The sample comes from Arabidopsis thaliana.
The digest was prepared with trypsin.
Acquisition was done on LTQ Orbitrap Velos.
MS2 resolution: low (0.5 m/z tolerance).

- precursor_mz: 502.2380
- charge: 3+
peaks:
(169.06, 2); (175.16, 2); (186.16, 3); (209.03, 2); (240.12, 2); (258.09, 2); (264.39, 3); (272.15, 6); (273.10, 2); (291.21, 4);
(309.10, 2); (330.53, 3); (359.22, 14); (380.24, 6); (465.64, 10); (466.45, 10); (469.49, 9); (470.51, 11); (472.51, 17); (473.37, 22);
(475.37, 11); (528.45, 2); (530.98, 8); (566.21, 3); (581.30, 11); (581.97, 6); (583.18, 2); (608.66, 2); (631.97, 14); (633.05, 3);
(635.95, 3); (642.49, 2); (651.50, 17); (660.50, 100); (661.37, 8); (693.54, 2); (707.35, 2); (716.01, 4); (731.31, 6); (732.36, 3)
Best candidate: GQGTTDGEVDKNQR 99%
Molecular formula: C58H97N21O26
Error: +0.5 ppm
Share of listed intensity explained: 55%
Cleavages seen: 7 of 13
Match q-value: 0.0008
Observed mass: 1503.692 Da
Ions assigned: 175.16 [y1], 380.24 [y6++], 473.37 [y8++], 530.98 [y9++], 581.30 [y10++], 631.97 [y11++], 186.16 [b2], 651.50 [y12-H2O++], 169.06 [b2-NH3], 660.50 [y12++ or y5]